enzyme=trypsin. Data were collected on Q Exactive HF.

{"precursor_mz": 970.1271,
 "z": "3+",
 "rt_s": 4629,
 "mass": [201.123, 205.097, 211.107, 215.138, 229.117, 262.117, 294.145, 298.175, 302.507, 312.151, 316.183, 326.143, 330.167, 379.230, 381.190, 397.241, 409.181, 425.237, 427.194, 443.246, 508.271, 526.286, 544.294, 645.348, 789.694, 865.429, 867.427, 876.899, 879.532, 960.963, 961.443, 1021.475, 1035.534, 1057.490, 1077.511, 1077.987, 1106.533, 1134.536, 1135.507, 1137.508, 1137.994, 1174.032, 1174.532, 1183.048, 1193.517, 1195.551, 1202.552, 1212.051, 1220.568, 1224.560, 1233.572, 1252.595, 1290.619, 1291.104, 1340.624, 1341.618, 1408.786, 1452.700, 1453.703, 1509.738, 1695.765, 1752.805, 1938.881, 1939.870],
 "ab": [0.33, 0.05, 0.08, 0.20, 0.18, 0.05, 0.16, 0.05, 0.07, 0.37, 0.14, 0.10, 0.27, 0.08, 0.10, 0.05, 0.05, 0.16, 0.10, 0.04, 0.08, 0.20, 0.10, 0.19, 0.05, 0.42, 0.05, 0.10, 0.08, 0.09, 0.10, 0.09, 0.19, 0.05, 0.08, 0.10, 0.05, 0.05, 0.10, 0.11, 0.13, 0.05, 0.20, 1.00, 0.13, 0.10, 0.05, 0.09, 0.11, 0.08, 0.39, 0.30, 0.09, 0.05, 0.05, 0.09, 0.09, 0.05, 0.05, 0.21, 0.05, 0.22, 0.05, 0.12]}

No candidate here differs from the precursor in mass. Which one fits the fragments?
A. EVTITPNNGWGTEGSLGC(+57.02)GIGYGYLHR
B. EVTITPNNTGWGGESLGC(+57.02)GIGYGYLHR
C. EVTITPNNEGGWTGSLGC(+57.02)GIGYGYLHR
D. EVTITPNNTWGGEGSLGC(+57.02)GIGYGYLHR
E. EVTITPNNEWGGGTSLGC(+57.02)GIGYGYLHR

The answer is D.

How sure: 0.99
Annotation:
1183.05 y_22^2+
865.43 y_7
1233.57 y_23^2+
312.15 b_3-H2O
201.12 a_2
1252.60 y_11
330.17 b_3
1752.81 y_17
1509.74 y_14
1174.53 y_22-NH3^2+
526.29 b_5-H2O
215.14 int(TI)
645.35 y_5
1035.53 y_9
229.12 b_2
425.24 b_4-H2O
316.18 int(TIT)
1195.55 y_10
427.19 int(TPNN)
876.90 y_17^2+
544.29 b_5
961.44 y_18-NH3^2+
326.14 int(PNN)
960.96 y_18-H2O^2+
1077.51 y_20^2+
1224.56 y_23-H2O^2+
211.11 b_2-H2O
298.18 int(TIT-H2O)
1453.70 y_13 iso1
1134.54 y_21^2+
1452.70 y_13
1695.77 y_16
1938.88 y_18
1340.62 y_25^2+
1174.03 y_22-H2O^2+
443.25 b_4